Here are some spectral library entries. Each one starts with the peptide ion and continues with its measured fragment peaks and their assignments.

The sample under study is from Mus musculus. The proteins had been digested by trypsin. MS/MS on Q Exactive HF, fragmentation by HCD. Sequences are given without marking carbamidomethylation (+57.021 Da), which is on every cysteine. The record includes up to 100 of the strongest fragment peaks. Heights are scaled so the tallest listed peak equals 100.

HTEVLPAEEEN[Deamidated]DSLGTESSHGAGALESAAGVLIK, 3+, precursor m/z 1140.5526
120.081   65
129.102   16 "y1-H2O"
130.086   14 "y1-NH3"
136.075   3
147.112   34 "y1"
175.118   9
185.091   7
195.088   4
212.102   5 "int(SAA-H2O)"
216.134   4
221.884   9
230.112   4 "int(SAA)"
231.095   3
234.144   12
239.113   38 "b2"
260.197   13 "y2"
277.118   77
298.139   5 "int(PAE)"
304.974   4
306.117   9
313.187   7 "int(AGAL)"
324.127   4
330.165   11 "int(TEV)"
331.197   100
341.145   11
362.152   3
368.155   16 "b3"
373.278   11 "y3"
390.147   62
390.201   4
439.228   12 "b8^2"
442.229   11
449.213   8 "b4-H2O"
455.188   3
460.240   9
467.224   48 "b4"
491.190   4
519.189   58
529.370   10 "y5"
552.313   15 "a5"
553.306   3
556.223   3 "int(PAEEE)"
556.307   11
562.300   18 "b5-H2O"
570.214   9
580.308   62 "b5"
591.279   20
600.406   4 "y6"
650.229   3
698.312   4
706.306   4
758.475   7 "y8"
786.275   3
806.862   4
807.361   11
815.871   46
820.353   12
877.427   3 "b8"
881.383   15
933.435   12
1000.603   3 "y10"
1028.047   3 "y22^2"
1040.474   12
1061.527   15
1085.539   5 "y23^2"
1128.659   4 "y12"
1131.491   4
1134.545   9 "precursor-H2O^3"
1135.535   10 "b10"
1143.059   3 "y24^2"
1171.514   5
1176.548   9
1199.710   7 "y13"
1250.545   5 "b11"
1251.569   3
1256.742   14 "y14"
1257.721   12
1272.584   4
1283.505   4
1290.590   9
1300.539   23
1331.598   3 "b26^2"
1332.632   4
1365.569   8 "b12"
1393.769   3 "y15"
1411.662   4 "y29-H2O^2"
1419.618   4
1420.678   29 "y29^2"
1431.605   9
1475.168   3
1475.643   3
1477.216   3 "y30^2"
1509.633   3
1533.673   4
1613.711   13
1614.691   8
1630.732   67
1689.689   3
1761.777   5
1950.774   5
Estimated confidence: 98%

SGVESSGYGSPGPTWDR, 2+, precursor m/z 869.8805
120.081   16
125.209   3
129.066   7
129.102   58 "int(GV-CO)"
130.086   11
136.075   17 "Imm-Y"
145.061   4 "b2"
147.112   30
157.097   11 "int(GV)"
158.091   6 "y1-NH3"
169.097   4
175.118   77 "y1"
185.092   5 "int(SP)"
196.143   6
197.127   13
199.070   4
199.107   12 "int(PT)"
200.141   4
201.123   12 "int(VE-CO)"
212.102   3
213.086   5
214.154   16
215.138   6
223.373   6
223.395   4
224.139   5
225.123   4
226.119   6 "b3-H2O"
227.101   5
229.118   14 "int(VE)"
240.098   4
241.082   4
242.149   7
242.184   3
243.132   5
244.129   34 "b3"
244.165   20
245.128   6
250.461   4
258.111   3
258.145   7
272.171   6
275.206   3
277.117   3
286.142   7 "int(GVE)"
290.113   4
290.146   7 "y2"
298.104   4
298.145   4
304.159   5
325.113   3
332.110   4
342.122   4
345.175   5 "a4"
353.184   17 "int(PGPT)"
355.162   12 "b4-H2O"
371.193   13
373.172   14 "b4"
388.181   4
408.187   4
427.183   5
466.264   4
476.225   4 "y3"
483.218   4
492.245   4
593.292   4
627.811   3
658.341   17
674.339   12 "y5"
703.321   4
731.341   7 "y6"
754.375   13
756.389   19
811.365   4 "y7-NH3"
828.396   100 "y7"
851.405   5
852.440   5
860.422   5
860.928   7
915.432   18 "y8"
940.456   17
972.448   70 "y9"
1068.503   10
1135.514   24 "y10"
1167.582   5
1192.533   46 "y11"
1193.551   15
1254.610   18
1279.572   39 "y12"
1348.581   5 "y13-H2O"
1366.608   43 "y13"
1367.634   20
1414.704   5
1478.633   4 "y14-NH3"
1495.659   12 "y14"
1496.695   13
1497.674   4
Estimated confidence: 99%

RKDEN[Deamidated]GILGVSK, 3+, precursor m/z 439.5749
120.081   26
129.066   8
129.102   100 "y1-H2O"
130.086   41 "y1-NH3"
136.075   28
141.065   9
141.102   15
143.118   17
147.112   56 "y1"
155.081   5
156.076   6
158.092   13
159.076   5
159.092   7
161.074   8
169.097   12
169.133   11
171.077   8
171.112   18
173.128   6
175.118   51
183.112   12
187.143   13
189.069   23
189.087   8
197.128   13
199.107   15
199.180   15
201.122   10
211.107   5
213.086   5
215.139   15
216.097   5
216.134   8 "y2-H2O"
217.081   7
217.137   11
228.133   8
234.144   26 "y2"
240.133   6
244.165   7
248.160   16
258.144   8
260.106   6
260.196   6
265.117   6
270.144   6
274.117   6
304.160   6
310.175   6
322.653   7 "b5^2"
333.181   10
341.217   13
354.705   11
359.194   9
377.202   6
384.700   9
389.196   20
390.234   21 "y4"
393.708   12
400.227   8 "b3"
417.250   8
421.207   13
422.217   5
462.229   11
503.320   16 "y5"
504.265   16
512.280   6
529.268   8 "b4"
547.288   6
549.264   5
563.280   8
587.306   9
601.293   7
602.310   5
609.298   32
617.350   8
618.322   19
619.310   8
631.311   9
632.316   12
644.299   7 "b5"
650.315   22
651.301   20
662.340   7
673.437   10
680.333   45
689.356   18
700.386   9
701.313   14 "b6"
706.335   5
729.345   10
745.414   7
746.375   67
747.364   27
748.343   7
764.362   37
777.385   7
778.378   5
786.406   7 "a7"
814.402   6 "b7"
Estimated confidence: 99%